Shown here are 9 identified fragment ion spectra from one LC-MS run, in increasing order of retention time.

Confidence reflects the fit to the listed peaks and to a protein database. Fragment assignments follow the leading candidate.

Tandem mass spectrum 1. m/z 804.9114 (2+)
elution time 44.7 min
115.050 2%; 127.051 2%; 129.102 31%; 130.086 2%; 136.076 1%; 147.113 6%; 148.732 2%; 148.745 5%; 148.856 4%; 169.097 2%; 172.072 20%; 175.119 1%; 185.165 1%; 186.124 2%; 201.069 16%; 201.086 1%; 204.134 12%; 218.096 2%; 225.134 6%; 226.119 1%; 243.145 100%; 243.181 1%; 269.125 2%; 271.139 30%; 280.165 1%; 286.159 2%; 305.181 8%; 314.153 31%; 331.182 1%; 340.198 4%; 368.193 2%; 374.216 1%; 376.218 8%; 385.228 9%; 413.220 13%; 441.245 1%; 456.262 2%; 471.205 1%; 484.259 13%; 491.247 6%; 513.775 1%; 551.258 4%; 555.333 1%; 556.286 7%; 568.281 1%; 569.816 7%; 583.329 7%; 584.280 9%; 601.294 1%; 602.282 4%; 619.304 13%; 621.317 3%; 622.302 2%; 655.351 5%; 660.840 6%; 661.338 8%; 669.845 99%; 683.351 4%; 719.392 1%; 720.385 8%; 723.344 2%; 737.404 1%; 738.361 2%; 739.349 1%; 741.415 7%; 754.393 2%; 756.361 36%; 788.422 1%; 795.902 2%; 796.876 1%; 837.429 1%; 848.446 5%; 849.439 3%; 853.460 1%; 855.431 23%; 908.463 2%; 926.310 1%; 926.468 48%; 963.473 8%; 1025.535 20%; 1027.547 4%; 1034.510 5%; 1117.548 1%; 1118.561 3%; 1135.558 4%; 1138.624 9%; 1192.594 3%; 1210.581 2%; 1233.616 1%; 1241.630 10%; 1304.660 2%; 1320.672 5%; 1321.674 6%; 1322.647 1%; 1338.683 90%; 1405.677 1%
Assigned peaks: 243.15 -> a_4; 669.85 -> y_13²⁺; 1338.68 -> y_13; 926.47 -> y_9; 756.36 -> y_7; 314.15 -> PCL internal; 129.10 -> y_1-H2O; 271.14 -> b_4; 855.43 -> y_8; 172.07 -> b_3; 1025.54 -> y_10; 201.07 -> PC internal; 413.22 -> VPCL internal; 619.30 -> y_6; 484.26 -> PCLVA internal; 204.13 -> y_2; 1241.63 -> y_12; 1138.62 -> y_11; 584.28 -> b_7; 661.34 -> y_13-NH3²⁺; 376.22 -> y_4; 305.18 -> y_3; 583.33 -> PCLVAV internal; 569.82 -> y_11²⁺; 491.25 -> y_5; 660.84 -> y_13-H2O²⁺; 1321.67 -> y_13-NH3; 147.11 -> y_1; 1320.67 -> y_13-H2O; 683.35 -> b_8; 602.28 -> y_6-NH3; 340.20 -> a_5; 621.32 -> y_12²⁺; 1118.56 -> b_12; 115.05 -> b_2; 754.39 -> b_9; 130.09 -> y_1-NH3; 908.46 -> y_9-H2O; 795.90 -> parent-H2O²⁺; 723.34 -> b_16-NH3²⁺; 368.19 -> b_5; 738.36 -> y_7-H2O; 186.12 -> y_2-H2O; 471.21 -> b_6; 853.46 -> b_10; 1405.68 -> b_15; 1233.62 -> b_13; 837.43 -> y_8-H2O; 601.29 -> y_6-H2O
Possible identities:
* GGGVPCLVAVHQDATGK	0.90

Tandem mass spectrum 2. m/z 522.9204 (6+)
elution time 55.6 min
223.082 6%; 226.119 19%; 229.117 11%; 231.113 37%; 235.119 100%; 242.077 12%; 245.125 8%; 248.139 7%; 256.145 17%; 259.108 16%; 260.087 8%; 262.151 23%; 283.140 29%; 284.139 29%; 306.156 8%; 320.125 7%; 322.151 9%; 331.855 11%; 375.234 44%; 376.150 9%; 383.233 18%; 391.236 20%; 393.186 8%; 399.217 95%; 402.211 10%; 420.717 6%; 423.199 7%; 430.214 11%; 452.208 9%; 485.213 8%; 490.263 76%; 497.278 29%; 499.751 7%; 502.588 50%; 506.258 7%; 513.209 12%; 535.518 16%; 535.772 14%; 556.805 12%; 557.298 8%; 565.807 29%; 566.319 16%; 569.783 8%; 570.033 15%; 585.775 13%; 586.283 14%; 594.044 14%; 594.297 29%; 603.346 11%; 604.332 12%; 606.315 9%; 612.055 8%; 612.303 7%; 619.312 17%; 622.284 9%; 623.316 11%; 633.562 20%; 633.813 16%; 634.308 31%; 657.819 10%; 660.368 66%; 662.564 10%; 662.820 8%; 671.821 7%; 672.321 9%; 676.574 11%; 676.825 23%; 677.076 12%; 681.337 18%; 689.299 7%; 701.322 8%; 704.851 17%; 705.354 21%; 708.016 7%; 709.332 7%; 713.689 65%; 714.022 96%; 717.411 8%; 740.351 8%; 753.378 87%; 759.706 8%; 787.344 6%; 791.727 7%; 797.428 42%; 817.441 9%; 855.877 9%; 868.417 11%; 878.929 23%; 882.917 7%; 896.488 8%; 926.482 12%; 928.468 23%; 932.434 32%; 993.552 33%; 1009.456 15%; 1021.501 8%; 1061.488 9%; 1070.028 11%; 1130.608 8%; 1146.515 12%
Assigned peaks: 235.12 -> PH internal; 714.02 -> y_19³⁺ M+1; 399.22 -> y_7²⁺; 753.38 -> y_13²⁺; 490.26 -> y_4; 660.37 -> y_6; 713.69 -> y_19³⁺; 502.59 -> y_13³⁺; 375.23 -> y_3; 797.43 -> y_7; 993.55 -> y_9; 634.31 -> PWVGGH internal; 565.81 -> y_10²⁺; 284.14 -> PW internal; 497.28 -> y_9²⁺; 283.14 -> b_3; 928.47 -> y_17²⁺; 878.93 -> y_16²⁺; 262.15 -> y_2; 705.35 -> y_12²⁺ M+1; 226.12 -> PQ internal; 681.34 -> y_18³⁺; 704.85 -> y_12²⁺; 619.31 -> y_17³⁺; 256.15 -> PW-CO internal; 586.28 -> y_16³⁺; 556.81 -> y_10-H2O²⁺; 513.21 -> HPYD internal; 242.08 -> GDS-H2O internal; 623.32 -> y_11²⁺; 229.12 -> ID internal; 603.35 -> y_5; 1070.03 -> y_19²⁺; 430.21 -> b_4; 331.86 -> y_9³⁺; 402.21 -> a_4; 376.15 -> PYD internal; 245.13 -> y_2-NH3; 896.49 -> y_8; 260.09 -> GDS internal; 1130.61 -> y_10; 393.19 -> SAPH internal; 306.16 -> APH internal; 1021.50 -> y_18²⁺; 557.30 -> y_10-NH3²⁺; 709.33 -> PYDHPV internal; 791.73 -> y_21³⁺; 320.13 -> FGD internal; 423.20 -> HGID internal
Possible identities:
* GPQFGDSAPHPWVGGHPYDHPVHGIDISR	0.99
Molecular formula: C142H198N42O40
Intensity explained: 68%

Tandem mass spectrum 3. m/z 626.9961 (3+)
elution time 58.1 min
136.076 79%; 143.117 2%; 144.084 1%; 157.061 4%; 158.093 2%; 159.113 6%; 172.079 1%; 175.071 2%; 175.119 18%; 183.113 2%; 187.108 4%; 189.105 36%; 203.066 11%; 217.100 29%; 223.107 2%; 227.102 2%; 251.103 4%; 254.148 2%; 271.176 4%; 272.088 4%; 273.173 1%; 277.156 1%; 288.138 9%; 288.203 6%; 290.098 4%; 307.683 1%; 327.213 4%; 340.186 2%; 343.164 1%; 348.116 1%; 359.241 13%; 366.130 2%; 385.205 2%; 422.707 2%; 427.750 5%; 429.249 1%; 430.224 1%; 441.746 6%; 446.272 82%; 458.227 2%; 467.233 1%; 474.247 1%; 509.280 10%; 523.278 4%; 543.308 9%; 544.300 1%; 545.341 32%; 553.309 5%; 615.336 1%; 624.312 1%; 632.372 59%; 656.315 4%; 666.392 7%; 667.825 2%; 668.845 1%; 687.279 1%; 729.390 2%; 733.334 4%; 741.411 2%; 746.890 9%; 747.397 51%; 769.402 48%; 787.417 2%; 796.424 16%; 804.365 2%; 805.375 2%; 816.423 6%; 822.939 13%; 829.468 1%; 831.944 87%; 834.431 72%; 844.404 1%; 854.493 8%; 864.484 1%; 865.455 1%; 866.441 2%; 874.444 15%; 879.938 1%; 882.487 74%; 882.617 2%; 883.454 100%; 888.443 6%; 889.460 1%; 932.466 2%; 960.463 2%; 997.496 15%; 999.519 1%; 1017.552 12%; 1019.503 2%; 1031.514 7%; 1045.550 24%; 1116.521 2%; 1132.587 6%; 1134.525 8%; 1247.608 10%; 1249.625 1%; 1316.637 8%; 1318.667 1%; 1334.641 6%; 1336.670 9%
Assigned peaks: 883.45 -> y_16²⁺; 831.94 -> y_15²⁺; 446.27 -> y_4; 136.08 -> immonium Y; 882.49 -> b_8; 834.43 -> y_8; 632.37 -> y_6; 747.40 -> y_7; 769.40 -> b_7; 189.11 -> a_2; 545.34 -> y_5; 217.10 -> b_2; 1045.55 -> b_9; 175.12 -> y_1; 796.42 -> y_14²⁺; 997.50 -> y_9; 874.44 -> y_16-H2O²⁺; 822.94 -> y_15-H2O²⁺; 359.24 -> y_3; 1017.55 -> a_9; 203.07 -> SD internal; 1247.61 -> b_11; 543.31 -> b_5; 746.89 -> y_13²⁺; 1336.67 -> y_12; 288.14 -> b_3; 1316.64 -> b_12-H2O; 854.49 -> a_8; 1334.64 -> b_12; 288.20 -> y_2; 441.75 -> b_8²⁺; 1132.59 -> b_10; 159.11 -> SV-CO internal; 816.42 -> y_8-H2O; 272.09 -> SDS-H2O internal; 271.18 -> y_2-NH3; 187.11 -> SV internal; 523.28 -> b_9²⁺; 327.21 -> AVR internal; 251.10 -> YS internal; 290.10 -> SDS internal; 223.11 -> YS-CO internal; 729.39 -> y_7-H2O; 787.42 -> y_14-H2O²⁺; 227.10 -> PE internal; 175.07 -> SD-CO internal; 667.83 -> b_12²⁺; 385.21 -> b_7²⁺; 741.41 -> a_7; 340.19 -> PEL internal; 366.13 -> YSD internal; 158.09 -> y_1-NH3; 277.16 -> LY internal; 273.17 -> y_5²⁺; 430.22 -> CAVR internal; 429.25 -> y_4-NH3; 865.46 -> b_8-NH3; 1318.67 -> y_12-H2O; 668.85 -> y_12²⁺; 624.31 -> b_11²⁺; 307.68 -> y_6-H2O²⁺
Possible identities:
* LCAVRPELYSDSVSAIR	0.90

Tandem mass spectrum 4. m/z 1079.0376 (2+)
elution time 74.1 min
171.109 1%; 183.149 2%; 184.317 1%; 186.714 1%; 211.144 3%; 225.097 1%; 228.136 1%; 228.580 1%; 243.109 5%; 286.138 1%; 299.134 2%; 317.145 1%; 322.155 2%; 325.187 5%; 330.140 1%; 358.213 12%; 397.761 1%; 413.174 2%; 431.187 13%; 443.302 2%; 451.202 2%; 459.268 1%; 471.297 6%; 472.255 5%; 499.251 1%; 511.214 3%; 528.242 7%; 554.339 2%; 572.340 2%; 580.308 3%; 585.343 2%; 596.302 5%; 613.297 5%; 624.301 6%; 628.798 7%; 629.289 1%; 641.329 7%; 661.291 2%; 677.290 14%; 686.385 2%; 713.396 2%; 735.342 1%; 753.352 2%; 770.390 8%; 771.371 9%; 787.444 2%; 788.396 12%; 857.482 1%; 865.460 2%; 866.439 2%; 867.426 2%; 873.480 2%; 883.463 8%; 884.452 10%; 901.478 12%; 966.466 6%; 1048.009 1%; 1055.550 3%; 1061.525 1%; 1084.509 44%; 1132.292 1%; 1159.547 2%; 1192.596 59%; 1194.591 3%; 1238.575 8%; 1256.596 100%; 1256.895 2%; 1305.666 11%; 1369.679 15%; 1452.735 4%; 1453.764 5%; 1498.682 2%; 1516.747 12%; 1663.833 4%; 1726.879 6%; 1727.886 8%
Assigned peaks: 1256.60 -> y_11; 1192.60 -> y_11-CH4SO; 1084.51 -> y_9-H2O; 1369.68 -> y_12; 677.29 -> y_5; 431.19 -> b_4; 901.48 -> b_8; 1516.75 -> y_13; 358.21 -> PIF internal; 788.40 -> b_7; 884.45 -> b_8-NH3; 771.37 -> b_7-NH3; 1238.58 -> y_11-H2O; 1727.89 -> y_15 M+1; 770.39 -> b_7-H2O; 883.46 -> b_8-H2O; 628.80 -> y_11²⁺; 641.33 -> b_6; 528.24 -> b_5; 1726.88 -> y_15; 624.30 -> b_6-NH3; 471.30 -> PIFI internal; 243.11 -> QN internal; 325.19 -> NPI internal; 613.30 -> y_5-CH4SO; 472.26 -> NPIF internal; 211.14 -> PI internal; 511.21 -> b_5-NH3; 580.31 -> PGPTNI internal; 1055.55 -> b_10; 1159.55 -> y_10; 183.15 -> PI-CO internal; 873.48 -> a_8; 413.17 -> b_4-H2O; 299.13 -> b_3-H2O; 451.20 -> y_3; 322.16 -> y_2; 317.15 -> b_3; 330.14 -> SQN internal; 228.14 -> NI internal
Possible identities:
* TSQNPIFIPGPTNIPEEM(+15.99)R	0.99
Molecular formula: C94H149N25O31S
Intensity explained: 84%

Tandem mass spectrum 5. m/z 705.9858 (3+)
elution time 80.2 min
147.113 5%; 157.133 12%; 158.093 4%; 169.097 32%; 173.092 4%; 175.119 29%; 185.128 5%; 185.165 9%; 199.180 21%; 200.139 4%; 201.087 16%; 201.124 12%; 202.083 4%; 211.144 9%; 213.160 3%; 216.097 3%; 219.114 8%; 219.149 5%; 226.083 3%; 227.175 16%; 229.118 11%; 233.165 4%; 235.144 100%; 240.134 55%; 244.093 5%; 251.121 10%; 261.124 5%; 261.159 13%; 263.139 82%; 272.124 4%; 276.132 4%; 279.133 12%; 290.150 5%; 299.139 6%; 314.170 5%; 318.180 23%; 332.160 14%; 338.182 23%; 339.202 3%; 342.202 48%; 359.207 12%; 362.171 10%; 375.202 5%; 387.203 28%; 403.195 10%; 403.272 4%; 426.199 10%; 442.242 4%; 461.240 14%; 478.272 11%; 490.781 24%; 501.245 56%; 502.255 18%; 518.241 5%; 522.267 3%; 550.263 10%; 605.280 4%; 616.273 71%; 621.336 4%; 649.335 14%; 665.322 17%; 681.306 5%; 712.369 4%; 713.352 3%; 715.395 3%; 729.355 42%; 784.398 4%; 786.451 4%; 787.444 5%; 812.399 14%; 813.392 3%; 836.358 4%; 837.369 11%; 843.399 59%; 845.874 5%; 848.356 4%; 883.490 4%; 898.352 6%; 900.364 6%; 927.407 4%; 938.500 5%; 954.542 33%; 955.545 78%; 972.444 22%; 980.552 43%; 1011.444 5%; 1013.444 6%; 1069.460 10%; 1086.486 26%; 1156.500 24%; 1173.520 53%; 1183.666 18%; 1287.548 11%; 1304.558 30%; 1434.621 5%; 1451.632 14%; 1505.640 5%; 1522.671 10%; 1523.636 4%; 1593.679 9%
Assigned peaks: 235.14 -> a_2; 263.14 -> b_2; 616.27 -> y_4; 843.40 -> y_6; 501.25 -> y_3; 240.13 -> PAA internal; 1173.52 -> y_9; 729.36 -> y_5; 169.10 -> PA internal; 1304.56 -> y_10; 175.12 -> y_1; 387.20 -> PAAF internal; 1086.49 -> y_8; 1156.50 -> y_9-NH3; 338.18 -> y_2; 972.44 -> y_7; 665.32 -> b_6; 812.40 -> b_7; 332.16 -> YPA internal; 1451.63 -> y_11; 201.12 -> LD-CO internal; 837.37 -> y_14-NH3²⁺; 229.12 -> LD internal; 1287.55 -> y_10-NH3; 1522.67 -> y_12; 403.20 -> YPAA internal; 426.20 -> b_3; 1069.46 -> y_8-NH3; 1593.68 -> y_13; 219.11 -> AF internal; 845.87 -> y_14²⁺; 244.09 -> NE internal; 1505.64 -> y_12-NH3; 518.24 -> PAAFM internal; 290.15 -> AAF internal; 261.12 -> YP internal; 784.40 -> a_7; 202.08 -> SN internal; 158.09 -> y_1-NH3; 927.41 -> y_15²⁺; 216.10 -> NE-CO internal; 226.08 -> NE-H2O internal
Possible identities:
* VYYPAAFMSNENLDYYR	0.99
Molecular formula: C98H134N22O29S
Intensity explained: 60%

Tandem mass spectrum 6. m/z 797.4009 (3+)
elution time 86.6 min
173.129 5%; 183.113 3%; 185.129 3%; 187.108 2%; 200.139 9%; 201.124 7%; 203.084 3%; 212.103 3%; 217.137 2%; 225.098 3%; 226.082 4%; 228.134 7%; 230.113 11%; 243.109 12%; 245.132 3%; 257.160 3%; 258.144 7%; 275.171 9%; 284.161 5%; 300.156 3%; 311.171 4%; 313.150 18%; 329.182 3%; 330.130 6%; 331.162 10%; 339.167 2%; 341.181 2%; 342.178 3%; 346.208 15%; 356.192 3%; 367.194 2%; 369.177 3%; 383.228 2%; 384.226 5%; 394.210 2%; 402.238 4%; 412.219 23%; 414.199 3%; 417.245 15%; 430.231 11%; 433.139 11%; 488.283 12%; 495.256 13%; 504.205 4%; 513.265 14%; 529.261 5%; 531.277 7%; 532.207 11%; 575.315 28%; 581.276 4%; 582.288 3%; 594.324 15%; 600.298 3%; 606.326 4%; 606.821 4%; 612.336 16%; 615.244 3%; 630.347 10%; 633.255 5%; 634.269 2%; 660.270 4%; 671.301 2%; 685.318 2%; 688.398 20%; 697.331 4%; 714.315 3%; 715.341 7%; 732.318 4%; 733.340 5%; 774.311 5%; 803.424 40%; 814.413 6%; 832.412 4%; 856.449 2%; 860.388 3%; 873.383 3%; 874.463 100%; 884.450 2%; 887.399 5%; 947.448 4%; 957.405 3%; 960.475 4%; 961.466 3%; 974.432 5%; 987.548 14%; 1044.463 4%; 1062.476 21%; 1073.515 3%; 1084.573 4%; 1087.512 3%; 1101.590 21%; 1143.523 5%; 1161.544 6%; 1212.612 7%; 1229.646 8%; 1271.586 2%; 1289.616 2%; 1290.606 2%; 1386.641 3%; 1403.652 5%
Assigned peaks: 874.46 -> y_9; 803.42 -> y_8; 575.32 -> y_6; 412.22 -> b_5-H2O; 1101.59 -> y_11; 1062.48 -> b_11; 688.40 -> y_7; 313.15 -> b_4-H2O; 612.34 -> b_7-H2O; 346.21 -> y_3; 417.25 -> y_4; 513.27 -> b_6-H2O; 987.55 -> y_10; 488.28 -> y_5; 243.11 -> QN internal; 430.23 -> b_5; 230.11 -> b_3; 433.14 -> CVDD internal; 331.16 -> b_4; 630.35 -> b_7; 275.17 -> y_2; 200.14 -> VQ-CO internal; 1229.65 -> y_12; 258.14 -> y_2-NH3; 228.13 -> VQ internal; 531.28 -> b_6; 201.12 -> TV internal; 1212.61 -> y_12-NH3; 715.34 -> b_8-H2O; 330.13 -> VDD internal; 1161.54 -> b_12; 814.41 -> b_9-H2O; 1403.65 -> b_14; 173.13 -> TV-CO internal; 1044.46 -> b_11-H2O; 606.33 -> y_12-H2O²⁺; 1084.57 -> y_11-NH3; 947.45 -> b_10; 257.16 -> y_2-H2O; 183.11 -> TV-H2O internal; 212.10 -> b_3-H2O; 356.19 -> QNI internal; 414.20 -> NIAD internal; 329.18 -> y_3-NH3; 342.18 -> VQN internal; 300.16 -> IAD internal; 203.08 -> VC internal; 185.13 -> IA internal; 856.45 -> y_9-H2O; 1271.59 -> b_13-H2O
Possible identities:
* TGATVTVCVDDVQNIADLSAAAQK	0.90

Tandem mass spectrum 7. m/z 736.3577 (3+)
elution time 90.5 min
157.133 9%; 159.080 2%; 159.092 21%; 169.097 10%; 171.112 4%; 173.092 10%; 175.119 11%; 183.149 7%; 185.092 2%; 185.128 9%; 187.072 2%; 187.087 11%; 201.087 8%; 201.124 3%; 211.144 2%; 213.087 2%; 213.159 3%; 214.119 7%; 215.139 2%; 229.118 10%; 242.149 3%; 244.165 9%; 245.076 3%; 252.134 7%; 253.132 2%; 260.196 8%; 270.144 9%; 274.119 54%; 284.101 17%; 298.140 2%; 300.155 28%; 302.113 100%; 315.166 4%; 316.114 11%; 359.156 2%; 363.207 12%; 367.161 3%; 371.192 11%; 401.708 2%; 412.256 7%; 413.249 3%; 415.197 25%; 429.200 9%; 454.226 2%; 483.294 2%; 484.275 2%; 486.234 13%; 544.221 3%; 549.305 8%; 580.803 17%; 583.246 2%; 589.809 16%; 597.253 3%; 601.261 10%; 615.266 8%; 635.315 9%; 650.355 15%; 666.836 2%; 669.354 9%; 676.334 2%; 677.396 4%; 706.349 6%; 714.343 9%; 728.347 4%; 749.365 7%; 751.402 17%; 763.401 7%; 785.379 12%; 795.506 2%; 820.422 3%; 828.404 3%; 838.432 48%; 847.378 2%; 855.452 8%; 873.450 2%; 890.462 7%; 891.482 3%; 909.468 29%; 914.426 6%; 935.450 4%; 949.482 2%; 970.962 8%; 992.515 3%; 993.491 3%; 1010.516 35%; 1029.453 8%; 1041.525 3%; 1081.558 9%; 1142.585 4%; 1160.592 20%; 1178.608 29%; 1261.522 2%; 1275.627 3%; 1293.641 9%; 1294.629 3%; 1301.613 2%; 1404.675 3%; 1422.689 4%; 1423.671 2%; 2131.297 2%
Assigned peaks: 302.11 -> b_2; 274.12 -> a_2; 838.43 -> y_8; 1010.52 -> y_10; 909.47 -> y_9; 1178.61 -> y_12; 300.16 -> IAD internal; 415.20 -> b_3; 159.09 -> immonium W; 1160.59 -> y_12-H2O; 580.80 -> y_12-H2O²⁺; 284.10 -> b_2-H2O; 751.40 -> y_7; 589.81 -> y_12²⁺; 650.36 -> y_6; 486.23 -> b_4; 363.21 -> y_3; 785.38 -> b_7; 316.11 -> AED internal; 371.19 -> ADLA internal; 229.12 -> DL internal; 173.09 -> AT internal; 169.10 -> PA internal; 601.26 -> b_5; 1293.64 -> y_13; 185.13 -> IA internal; 714.34 -> b_6; 157.13 -> IA-CO internal; 1081.56 -> y_11; 270.14 -> PAT internal; 429.20 -> DLAE internal; 1029.45 -> b_9; 201.09 -> AE internal; 549.31 -> y_5; 260.20 -> y_2; 252.13 -> PAT-H2O internal; 914.43 -> b_8; 1422.69 -> y_14; 201.12 -> DL-CO internal; 992.52 -> y_10-H2O; 245.08 -> ED internal; 820.42 -> y_8-H2O; 1275.63 -> y_13-H2O; 993.49 -> y_10-NH3; 1404.68 -> y_14-H2O; 187.07 -> AD internal; 213.09 -> DP internal; 185.09 -> DP-CO internal; 583.25 -> b_5-H2O
Possible identities:
* DWIADLAEDPATASTTSVCLK	0.90
Probably mixed in: VNTPIAVLVEEGESVDAAPAPK, 3+, precursor 736.06. Ions: 214.12 -> b_2; 244.17 -> y_2; 315.17 -> b_3; 412.26 -> y_4; 483.29 -> y_5; 669.35 -> y_7; 855.45 -> y_9; 1041.53 -> y_11

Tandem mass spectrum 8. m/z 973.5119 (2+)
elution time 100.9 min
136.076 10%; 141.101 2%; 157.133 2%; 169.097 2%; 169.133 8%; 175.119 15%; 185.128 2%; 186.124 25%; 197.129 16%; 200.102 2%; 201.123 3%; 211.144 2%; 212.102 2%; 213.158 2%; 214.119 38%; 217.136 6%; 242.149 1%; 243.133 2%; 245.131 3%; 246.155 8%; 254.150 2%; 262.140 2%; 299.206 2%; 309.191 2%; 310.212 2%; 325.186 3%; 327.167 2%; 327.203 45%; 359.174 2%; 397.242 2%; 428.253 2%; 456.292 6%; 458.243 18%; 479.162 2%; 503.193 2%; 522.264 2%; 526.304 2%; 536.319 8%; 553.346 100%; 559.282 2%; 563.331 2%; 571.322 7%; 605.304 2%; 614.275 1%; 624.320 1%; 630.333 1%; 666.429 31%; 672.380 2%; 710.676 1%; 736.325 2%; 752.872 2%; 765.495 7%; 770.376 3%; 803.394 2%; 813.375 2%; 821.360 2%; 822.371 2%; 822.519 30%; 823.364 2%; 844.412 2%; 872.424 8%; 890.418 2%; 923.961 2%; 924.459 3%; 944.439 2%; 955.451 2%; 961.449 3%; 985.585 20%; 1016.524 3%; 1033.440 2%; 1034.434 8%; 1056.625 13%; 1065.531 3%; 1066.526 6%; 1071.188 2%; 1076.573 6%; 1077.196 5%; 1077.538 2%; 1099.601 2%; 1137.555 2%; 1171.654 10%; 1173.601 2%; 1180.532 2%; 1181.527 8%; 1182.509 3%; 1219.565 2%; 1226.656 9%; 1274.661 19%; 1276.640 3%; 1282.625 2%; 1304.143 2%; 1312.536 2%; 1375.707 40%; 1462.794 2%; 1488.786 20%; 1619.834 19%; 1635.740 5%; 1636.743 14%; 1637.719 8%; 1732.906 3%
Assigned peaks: 553.35 -> y_5; 327.20 -> b_3; 1375.71 -> y_13; 214.12 -> b_2; 666.43 -> y_6; 822.52 -> y_8; 186.12 -> a_2; 985.59 -> y_9; 1488.79 -> y_14; 1274.66 -> y_12; 1619.83 -> y_15; 458.24 -> b_4; 175.12 -> y_1; 1056.63 -> y_10; 1171.65 -> y_11; 136.08 -> immonium Y; 1181.53 -> b_11; 246.16 -> y_2; 536.32 -> y_5-NH3; 765.50 -> y_7; 571.32 -> b_5; 456.29 -> y_4; 217.14 -> IM-CO internal; 961.45 -> b_9; 1732.91 -> y_16; 245.13 -> IM internal; 310.21 -> VLP internal; 185.13 -> IA internal; 157.13 -> IA-CO internal; 672.38 -> b_6; 211.14 -> LP internal; 890.42 -> b_8; 309.19 -> b_3-H2O; 299.21 -> a_3; 213.16 -> VI internal
Possible identities:
* NVIMLTCDAYGVLPPIAR	0.90

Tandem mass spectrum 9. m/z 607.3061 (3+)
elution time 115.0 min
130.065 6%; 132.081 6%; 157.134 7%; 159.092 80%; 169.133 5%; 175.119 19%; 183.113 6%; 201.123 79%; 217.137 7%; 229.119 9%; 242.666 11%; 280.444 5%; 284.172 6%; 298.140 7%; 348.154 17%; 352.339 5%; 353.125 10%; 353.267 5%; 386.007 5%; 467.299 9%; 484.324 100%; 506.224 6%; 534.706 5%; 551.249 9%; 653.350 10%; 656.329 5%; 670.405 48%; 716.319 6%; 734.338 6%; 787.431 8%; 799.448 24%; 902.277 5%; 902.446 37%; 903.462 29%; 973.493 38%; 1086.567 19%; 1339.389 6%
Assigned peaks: 484.32 -> y_4; 159.09 -> immonium W; 201.12 -> a_2; 670.41 -> y_5; 973.49 -> y_8; 902.45 -> y_7; 799.45 -> y_6; 1086.57 -> y_9; 175.12 -> y_1; 348.15 -> AFE internal; 242.67 -> y_4²⁺; 467.30 -> y_4-NH3; 229.12 -> b_2; 298.14 -> b_3-H2O; 734.34 -> b_7; 716.32 -> b_7-H2O
Possible identities:
* DLSAFEALACEWPLVR	0.90

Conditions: Taxon: Paracoccus denitrificans SD1. Conditions of this sample: material: cells. enzyme=trypsin. Data were collected with HCD fragmentation on Orbitrap Exploris 480.